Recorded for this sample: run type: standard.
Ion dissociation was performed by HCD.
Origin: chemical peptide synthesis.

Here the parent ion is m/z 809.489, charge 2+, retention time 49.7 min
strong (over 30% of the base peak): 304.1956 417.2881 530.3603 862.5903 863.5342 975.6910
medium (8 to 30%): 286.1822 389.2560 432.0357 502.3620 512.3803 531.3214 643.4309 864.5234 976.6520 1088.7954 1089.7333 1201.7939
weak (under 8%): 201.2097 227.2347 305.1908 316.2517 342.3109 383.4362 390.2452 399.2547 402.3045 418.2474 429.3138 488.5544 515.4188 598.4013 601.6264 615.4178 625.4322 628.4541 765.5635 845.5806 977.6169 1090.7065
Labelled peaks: 1201.7939 is y10
Proposed peptides:
1. TSDIIILPHIILNR, probability 0.60
2. anything else, probability 0.40
Neutral mass: 1616.963 Da